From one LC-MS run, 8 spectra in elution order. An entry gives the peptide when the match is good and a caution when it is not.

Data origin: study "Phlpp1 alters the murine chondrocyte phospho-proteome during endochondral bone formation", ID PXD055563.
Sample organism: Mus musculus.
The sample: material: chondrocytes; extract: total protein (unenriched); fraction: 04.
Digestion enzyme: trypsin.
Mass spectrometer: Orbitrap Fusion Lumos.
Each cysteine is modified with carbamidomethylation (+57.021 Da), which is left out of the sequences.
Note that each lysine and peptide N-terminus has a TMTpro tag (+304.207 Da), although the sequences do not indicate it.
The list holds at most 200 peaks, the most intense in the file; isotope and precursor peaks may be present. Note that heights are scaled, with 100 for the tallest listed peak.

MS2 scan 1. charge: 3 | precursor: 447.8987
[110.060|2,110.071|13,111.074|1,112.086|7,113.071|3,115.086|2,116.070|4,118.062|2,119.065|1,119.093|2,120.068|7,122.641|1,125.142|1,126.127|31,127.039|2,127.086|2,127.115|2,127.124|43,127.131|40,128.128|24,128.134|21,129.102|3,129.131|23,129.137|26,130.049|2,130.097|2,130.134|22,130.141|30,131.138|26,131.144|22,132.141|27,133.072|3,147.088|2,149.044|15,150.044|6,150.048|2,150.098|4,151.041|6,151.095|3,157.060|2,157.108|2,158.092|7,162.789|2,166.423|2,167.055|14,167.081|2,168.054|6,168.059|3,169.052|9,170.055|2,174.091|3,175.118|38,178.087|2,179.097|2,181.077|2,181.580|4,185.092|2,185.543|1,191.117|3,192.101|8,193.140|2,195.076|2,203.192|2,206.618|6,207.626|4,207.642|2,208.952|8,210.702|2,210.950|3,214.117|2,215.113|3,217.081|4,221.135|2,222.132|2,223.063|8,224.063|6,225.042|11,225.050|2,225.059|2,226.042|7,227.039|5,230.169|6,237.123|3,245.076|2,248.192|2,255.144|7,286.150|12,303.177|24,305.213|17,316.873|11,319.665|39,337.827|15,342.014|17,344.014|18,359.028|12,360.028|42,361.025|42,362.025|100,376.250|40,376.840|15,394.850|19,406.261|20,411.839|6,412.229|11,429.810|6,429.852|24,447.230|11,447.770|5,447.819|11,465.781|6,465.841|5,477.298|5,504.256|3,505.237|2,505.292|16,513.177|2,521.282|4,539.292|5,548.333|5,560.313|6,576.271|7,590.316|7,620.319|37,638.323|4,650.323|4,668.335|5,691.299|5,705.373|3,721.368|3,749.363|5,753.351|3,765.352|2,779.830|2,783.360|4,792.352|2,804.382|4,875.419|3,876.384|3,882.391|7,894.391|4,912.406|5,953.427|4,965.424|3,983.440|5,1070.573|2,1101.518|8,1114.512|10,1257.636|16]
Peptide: unknown
Neutral mass: 1340.674 Da

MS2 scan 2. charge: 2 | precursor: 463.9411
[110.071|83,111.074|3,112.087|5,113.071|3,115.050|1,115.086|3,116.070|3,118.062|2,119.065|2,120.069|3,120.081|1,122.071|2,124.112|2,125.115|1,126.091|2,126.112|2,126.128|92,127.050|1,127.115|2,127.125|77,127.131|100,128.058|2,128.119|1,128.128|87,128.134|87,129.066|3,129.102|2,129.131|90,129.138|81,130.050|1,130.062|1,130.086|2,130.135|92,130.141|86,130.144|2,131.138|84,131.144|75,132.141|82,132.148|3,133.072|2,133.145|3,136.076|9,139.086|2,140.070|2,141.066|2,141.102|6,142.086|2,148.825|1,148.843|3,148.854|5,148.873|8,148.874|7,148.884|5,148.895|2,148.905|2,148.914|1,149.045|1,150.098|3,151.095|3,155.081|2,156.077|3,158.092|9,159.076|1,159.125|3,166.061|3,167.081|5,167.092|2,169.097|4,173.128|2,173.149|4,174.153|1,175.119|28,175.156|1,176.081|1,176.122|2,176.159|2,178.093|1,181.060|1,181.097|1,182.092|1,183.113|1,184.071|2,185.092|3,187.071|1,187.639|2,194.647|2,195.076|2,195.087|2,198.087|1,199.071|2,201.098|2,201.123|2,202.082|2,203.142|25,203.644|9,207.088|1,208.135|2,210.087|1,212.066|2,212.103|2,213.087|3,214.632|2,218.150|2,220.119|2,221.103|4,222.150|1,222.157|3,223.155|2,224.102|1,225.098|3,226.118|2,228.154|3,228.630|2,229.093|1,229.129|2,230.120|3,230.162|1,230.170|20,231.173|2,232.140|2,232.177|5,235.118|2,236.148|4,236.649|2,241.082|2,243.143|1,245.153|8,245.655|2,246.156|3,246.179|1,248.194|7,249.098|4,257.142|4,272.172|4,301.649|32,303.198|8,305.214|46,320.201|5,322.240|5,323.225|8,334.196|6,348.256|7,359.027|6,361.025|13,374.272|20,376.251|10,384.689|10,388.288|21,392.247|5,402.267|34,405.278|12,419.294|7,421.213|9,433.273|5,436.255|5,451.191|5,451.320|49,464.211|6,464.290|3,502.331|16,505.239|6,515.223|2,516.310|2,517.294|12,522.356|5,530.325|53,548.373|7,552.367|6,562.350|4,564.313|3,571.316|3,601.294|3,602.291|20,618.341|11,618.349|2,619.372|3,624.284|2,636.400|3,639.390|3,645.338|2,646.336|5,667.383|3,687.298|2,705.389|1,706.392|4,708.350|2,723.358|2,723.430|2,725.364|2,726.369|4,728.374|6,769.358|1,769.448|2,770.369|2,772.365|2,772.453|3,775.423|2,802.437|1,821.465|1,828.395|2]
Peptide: no confident match
Neutral mass: 925.868 Da

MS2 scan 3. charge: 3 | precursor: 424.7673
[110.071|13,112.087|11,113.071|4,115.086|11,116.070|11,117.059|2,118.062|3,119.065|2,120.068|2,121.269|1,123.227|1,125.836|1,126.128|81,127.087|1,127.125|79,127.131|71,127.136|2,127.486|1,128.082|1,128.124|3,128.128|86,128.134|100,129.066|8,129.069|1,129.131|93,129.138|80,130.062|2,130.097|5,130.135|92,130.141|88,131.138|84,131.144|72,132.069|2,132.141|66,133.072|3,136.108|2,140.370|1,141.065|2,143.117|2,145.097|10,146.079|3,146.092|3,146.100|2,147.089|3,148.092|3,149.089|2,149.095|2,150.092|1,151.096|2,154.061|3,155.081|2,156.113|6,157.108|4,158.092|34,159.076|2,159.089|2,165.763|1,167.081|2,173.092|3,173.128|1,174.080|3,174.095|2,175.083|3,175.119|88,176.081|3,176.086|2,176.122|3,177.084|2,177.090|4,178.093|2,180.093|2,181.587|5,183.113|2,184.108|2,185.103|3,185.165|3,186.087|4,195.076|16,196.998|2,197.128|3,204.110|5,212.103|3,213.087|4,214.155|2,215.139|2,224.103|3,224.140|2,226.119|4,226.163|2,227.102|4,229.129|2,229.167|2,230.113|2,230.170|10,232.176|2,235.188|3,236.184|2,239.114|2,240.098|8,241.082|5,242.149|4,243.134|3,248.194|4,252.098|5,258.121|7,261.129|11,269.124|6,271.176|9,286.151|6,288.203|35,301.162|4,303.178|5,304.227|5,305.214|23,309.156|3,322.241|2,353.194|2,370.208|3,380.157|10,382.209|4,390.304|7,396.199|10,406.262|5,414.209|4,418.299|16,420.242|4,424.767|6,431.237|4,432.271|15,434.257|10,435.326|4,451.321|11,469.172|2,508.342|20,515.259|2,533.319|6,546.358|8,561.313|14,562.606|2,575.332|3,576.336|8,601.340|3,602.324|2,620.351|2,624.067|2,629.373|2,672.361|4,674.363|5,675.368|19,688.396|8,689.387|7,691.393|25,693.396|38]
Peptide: no confident match
Neutral mass: 1271.280 Da

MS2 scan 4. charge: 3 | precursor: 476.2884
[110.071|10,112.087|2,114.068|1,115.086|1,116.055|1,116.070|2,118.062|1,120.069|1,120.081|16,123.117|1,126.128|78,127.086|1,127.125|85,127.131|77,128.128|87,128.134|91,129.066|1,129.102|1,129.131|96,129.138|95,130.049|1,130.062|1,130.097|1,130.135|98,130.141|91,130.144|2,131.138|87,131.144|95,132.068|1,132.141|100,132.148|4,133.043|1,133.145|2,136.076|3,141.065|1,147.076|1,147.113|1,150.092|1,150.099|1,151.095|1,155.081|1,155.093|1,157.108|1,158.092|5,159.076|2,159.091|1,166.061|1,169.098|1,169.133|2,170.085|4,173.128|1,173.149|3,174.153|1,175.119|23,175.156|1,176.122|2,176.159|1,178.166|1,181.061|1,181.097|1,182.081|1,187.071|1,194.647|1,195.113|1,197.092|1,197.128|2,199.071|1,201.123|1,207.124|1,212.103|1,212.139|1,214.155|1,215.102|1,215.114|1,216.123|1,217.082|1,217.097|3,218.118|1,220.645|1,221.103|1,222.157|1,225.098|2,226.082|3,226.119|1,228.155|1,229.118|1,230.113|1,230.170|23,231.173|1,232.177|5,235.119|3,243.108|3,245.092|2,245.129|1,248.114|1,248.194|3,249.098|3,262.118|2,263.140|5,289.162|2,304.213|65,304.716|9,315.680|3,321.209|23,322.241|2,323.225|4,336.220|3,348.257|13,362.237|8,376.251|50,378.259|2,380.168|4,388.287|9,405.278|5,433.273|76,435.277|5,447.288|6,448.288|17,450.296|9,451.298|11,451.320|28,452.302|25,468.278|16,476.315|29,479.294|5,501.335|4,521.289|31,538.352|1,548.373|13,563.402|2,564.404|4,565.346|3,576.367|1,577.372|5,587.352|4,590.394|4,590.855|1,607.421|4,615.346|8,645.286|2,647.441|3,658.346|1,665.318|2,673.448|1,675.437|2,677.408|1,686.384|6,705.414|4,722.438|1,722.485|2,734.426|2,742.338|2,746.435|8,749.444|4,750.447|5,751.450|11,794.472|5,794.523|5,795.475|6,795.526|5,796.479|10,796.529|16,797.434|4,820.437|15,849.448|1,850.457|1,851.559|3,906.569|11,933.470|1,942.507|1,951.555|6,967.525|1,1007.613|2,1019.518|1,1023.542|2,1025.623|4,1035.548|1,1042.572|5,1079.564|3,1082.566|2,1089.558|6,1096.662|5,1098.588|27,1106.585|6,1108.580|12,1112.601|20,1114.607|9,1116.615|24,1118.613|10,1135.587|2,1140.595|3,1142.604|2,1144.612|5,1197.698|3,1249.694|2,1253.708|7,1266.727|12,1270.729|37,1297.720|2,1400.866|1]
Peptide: not identified
Neutral mass: 1425.843 Da

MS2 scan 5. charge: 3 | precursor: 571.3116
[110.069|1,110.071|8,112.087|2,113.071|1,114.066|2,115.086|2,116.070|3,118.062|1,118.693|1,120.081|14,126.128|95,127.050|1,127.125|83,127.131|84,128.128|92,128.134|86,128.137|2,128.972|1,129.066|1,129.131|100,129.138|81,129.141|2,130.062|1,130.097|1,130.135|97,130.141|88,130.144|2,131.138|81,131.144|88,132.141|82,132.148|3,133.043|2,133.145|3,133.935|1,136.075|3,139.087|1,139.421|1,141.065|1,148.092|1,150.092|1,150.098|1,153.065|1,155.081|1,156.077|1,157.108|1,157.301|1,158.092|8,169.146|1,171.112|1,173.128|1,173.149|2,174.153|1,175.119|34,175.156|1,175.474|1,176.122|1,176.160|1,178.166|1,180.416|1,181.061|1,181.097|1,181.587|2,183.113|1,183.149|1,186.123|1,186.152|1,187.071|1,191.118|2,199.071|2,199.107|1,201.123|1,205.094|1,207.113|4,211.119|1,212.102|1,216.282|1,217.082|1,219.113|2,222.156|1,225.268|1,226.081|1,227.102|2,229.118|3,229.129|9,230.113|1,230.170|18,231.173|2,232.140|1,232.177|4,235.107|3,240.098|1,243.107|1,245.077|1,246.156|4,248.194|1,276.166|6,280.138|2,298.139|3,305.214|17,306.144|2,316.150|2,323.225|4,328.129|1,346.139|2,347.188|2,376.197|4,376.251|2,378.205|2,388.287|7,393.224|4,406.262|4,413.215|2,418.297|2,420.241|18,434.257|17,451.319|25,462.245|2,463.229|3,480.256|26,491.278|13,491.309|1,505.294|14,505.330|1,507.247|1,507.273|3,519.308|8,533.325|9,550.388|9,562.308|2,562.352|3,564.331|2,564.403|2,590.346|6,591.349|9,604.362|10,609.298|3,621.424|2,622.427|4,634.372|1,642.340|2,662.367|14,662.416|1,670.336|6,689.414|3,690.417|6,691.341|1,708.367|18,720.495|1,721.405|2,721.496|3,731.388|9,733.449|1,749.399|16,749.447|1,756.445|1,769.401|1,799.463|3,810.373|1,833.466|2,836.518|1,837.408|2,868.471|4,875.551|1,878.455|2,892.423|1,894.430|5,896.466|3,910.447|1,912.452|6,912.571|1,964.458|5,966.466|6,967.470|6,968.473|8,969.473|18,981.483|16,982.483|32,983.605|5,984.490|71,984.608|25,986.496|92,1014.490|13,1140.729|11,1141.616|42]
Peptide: unassigned
Neutral mass: 1710.913 Da

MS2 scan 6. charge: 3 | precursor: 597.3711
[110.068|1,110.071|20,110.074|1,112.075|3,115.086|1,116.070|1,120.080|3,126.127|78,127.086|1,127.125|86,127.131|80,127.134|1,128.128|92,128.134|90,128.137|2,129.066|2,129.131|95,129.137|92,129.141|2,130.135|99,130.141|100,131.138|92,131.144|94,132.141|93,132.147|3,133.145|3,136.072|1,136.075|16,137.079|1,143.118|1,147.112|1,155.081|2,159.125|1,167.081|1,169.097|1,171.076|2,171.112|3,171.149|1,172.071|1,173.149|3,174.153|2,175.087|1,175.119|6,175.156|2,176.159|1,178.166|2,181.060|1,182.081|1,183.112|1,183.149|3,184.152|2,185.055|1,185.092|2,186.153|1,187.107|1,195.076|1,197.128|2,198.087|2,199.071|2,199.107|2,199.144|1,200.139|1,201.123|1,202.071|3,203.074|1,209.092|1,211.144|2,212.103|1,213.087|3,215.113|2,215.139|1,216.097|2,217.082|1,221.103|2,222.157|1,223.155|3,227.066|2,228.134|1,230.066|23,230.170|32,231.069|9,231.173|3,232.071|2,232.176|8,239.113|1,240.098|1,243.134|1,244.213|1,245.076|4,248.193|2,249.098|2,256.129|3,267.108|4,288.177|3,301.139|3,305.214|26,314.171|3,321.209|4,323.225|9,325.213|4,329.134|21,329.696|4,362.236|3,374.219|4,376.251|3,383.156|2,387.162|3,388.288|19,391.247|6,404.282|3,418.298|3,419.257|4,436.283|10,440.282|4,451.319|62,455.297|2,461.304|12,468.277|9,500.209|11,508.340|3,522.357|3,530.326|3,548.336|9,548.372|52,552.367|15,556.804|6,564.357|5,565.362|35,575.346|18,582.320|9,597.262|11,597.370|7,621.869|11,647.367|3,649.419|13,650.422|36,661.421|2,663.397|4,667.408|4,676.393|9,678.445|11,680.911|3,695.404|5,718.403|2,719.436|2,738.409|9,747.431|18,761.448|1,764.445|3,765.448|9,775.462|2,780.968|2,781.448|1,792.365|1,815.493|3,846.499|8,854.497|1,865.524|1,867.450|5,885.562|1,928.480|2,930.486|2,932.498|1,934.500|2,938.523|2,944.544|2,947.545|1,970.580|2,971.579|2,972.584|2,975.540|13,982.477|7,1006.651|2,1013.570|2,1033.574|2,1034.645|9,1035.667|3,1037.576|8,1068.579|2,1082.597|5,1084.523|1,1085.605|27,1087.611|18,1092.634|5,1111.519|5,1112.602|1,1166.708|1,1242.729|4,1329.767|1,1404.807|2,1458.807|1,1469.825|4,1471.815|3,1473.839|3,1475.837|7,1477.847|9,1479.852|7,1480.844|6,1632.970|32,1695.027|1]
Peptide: YNIKDPK
Confidence: fairly high
Calculated monoisotopic mass: 1789.0920 Da
Share of listed intensity explained: 62%
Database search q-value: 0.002
Neutral mass: 1789.091 Da
Matched peaks: y1 451.32; y2 548.37; y3 663.40; b1 468.28; b2 582.32; b3 695.40; b4²⁺ 564.36; b5 1242.73; b5²⁺ 621.87; a1 440.28; a3 667.41; precursor³⁺ 597.37; IKD internal 661.42; NIKD internal 775.46; imm(Y) 136.08; tag ion 305.21; tag reporter 126.13; tag reporter 127.13; tag reporter 127.13; tag reporter 127.13; tag reporter 128.13; tag reporter 128.13; tag reporter 128.14; tag reporter 129.13; tag reporter 129.14; tag reporter 129.14; tag reporter 130.14; tag reporter 130.14; tag reporter 131.14; tag reporter 131.14; tag reporter 132.14; tag reporter 132.15; tag reporter 133.15; imm(Y) 13C 137.08
Apparently also in the isolation window: GVSQAVEHINK, 3+, precursor 597.35. Ions: b2 461.30; b3 548.34; y2 565.36; b4 676.39; y3 678.45; b5 747.43; b6 846.50; y5 944.54; b7 975.54; b8 1112.60

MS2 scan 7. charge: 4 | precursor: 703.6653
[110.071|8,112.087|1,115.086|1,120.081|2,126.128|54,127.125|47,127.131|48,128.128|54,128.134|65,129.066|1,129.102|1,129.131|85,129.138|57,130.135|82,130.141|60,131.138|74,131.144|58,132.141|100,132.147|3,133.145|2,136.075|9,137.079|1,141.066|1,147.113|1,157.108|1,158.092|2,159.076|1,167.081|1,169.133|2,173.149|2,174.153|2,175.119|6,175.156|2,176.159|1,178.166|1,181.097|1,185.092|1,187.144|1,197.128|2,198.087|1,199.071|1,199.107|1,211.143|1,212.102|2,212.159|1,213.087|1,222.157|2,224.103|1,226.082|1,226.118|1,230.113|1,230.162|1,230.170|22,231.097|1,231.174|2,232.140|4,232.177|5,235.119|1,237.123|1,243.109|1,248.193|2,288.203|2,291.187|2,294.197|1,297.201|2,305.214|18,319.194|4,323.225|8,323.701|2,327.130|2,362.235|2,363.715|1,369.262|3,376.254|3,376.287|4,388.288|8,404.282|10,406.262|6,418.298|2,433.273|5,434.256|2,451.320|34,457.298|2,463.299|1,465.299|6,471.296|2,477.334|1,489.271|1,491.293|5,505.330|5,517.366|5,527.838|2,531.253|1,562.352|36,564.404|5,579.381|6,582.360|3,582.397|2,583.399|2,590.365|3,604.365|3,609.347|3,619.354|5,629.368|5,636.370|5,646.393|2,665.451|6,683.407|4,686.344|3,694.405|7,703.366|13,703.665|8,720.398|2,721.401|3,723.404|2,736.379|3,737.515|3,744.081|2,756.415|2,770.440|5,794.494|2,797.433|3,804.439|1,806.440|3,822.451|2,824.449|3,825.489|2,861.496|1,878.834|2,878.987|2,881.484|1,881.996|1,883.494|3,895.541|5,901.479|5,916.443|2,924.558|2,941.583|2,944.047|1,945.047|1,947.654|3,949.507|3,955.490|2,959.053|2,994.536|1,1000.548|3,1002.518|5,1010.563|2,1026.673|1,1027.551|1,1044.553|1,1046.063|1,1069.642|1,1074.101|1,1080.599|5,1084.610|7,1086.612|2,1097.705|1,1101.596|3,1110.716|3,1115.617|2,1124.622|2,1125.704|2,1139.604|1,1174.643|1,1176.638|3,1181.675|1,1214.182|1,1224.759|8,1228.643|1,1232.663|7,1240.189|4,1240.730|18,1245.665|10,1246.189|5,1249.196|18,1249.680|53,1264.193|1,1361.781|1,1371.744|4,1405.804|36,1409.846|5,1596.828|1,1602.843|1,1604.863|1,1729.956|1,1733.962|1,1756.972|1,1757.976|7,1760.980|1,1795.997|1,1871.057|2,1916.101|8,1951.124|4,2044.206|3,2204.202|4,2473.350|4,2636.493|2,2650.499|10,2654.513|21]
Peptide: no confident match
Neutral mass: 2810.632 Da

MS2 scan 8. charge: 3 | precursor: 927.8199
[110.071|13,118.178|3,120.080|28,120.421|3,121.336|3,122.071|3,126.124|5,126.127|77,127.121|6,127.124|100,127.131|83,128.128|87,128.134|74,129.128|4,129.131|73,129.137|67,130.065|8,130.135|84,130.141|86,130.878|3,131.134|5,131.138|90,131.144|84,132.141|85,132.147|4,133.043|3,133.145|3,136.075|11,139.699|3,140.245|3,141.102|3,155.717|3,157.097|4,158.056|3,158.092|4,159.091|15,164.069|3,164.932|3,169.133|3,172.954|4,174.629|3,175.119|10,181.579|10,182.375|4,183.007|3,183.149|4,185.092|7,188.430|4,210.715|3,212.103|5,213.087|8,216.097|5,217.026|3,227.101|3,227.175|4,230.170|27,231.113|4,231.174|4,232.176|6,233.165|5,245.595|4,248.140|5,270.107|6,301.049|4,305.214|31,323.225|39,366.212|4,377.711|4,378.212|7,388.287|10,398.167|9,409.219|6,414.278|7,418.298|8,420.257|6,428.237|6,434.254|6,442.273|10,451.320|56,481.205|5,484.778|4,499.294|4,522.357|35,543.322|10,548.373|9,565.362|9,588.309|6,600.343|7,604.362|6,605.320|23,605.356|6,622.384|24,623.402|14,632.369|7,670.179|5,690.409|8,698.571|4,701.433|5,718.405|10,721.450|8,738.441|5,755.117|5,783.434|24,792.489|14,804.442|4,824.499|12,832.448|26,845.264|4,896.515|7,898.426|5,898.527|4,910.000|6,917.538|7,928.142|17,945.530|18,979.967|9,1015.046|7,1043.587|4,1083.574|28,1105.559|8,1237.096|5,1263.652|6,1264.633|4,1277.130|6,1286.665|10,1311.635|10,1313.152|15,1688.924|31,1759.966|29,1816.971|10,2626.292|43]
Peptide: GENINICWSPDGQTIAVGNK
Confidence: high
Calculated monoisotopic mass: 2780.4413 Da
Share of listed intensity explained: 62%
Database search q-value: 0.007
Neutral mass: 2780.438 Da
Matched peaks: y1 451.32; y2 565.36; y3 622.38; y4 721.45; y5 792.49; b3 605.32; b4 718.41; b5 832.45; b6 945.53; b7 1105.56; y3-NH3 605.36; a4 690.41; a6 917.54; PDG internal 270.11; PDGQ internal 398.17; imm(C(cam)) 133.04; imm(W) 159.09; tag ion 305.21; tag reporter 126.12; tag reporter 126.13; tag reporter 127.12; tag reporter 127.12; tag reporter 127.13; tag reporter 128.13; tag reporter 128.13; tag reporter 129.13; tag reporter 129.13; tag reporter 129.14; tag reporter 130.14; tag reporter 130.14; tag reporter 131.13; tag reporter 131.14; tag reporter 131.14; tag reporter 132.14; tag reporter 132.15; tag reporter 133.15